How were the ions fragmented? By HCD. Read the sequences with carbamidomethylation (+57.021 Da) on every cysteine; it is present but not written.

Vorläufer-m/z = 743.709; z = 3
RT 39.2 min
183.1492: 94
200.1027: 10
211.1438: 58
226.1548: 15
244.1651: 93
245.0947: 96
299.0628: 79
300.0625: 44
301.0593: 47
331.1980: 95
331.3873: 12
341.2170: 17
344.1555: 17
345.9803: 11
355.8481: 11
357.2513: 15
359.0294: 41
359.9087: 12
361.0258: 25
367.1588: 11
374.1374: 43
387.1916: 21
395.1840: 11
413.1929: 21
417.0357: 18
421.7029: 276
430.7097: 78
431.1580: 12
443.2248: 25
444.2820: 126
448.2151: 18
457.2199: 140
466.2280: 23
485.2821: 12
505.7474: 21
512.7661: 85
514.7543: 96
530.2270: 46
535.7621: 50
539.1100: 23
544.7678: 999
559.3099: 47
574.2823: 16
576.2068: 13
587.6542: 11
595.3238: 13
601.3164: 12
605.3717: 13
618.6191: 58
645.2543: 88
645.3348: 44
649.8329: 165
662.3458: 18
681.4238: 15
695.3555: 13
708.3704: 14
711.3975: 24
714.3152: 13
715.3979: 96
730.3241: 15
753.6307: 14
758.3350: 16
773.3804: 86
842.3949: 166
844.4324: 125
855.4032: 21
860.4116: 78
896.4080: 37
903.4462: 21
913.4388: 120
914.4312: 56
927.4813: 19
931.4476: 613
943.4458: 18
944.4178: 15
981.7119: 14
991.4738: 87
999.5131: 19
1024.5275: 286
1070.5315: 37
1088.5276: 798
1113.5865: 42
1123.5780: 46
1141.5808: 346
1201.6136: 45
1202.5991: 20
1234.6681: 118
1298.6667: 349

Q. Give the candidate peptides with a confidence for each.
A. {"KATESGAQSAPLPM[Oxidation]EGVDISPK": "firm, 99%"}

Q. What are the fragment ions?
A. {"y10^2": 544.7678, "y10": 1088.5276, "b10": 931.4476, "y12": 1298.6667, "b12": 1141.5808, "y10-64": 1024.5275, "b9-18^2": 421.7029, "b9-18": 842.3949, "y12^2": 649.8329, "b10-18^2": 457.2199, "y4": 444.2820, "b10-18": 913.4388, "y12-64": 1234.6681, "internal-PM[Oxidation]": 245.0947, "b11^2": 514.7543, "y7": 715.3979, "y3": 331.1980, "internal-PL-28": 183.1492, "y2": 244.1651, "internal-PM[Oxidation]EGVD": 645.2543, "y9": 991.4738, "b8": 773.3804, "y10-64^2": 512.7661, "b9^2": 430.7097, "b9": 860.4116, "internal-PL": 211.1438, "y10-18^2": 535.7621, "y5": 559.3099, "b12-18": 1123.5780, "internal-PM[Oxidation]EGV": 530.2270, "y11": 1201.6136, "internal-PM[Oxidation]E": 374.1374, "a12": 1113.5865, "b10^2": 466.2280, "b11-18^2": 505.7474, "b8^2": 387.1916, "y9-64": 927.4813, "internal-SGAQ": 344.1555, "b6": 574.2823, "y2-18": 226.1548, "y11^2": 601.3164, "internal-PM[Oxidation]EG": 431.1580, "internal-AQ": 200.1027}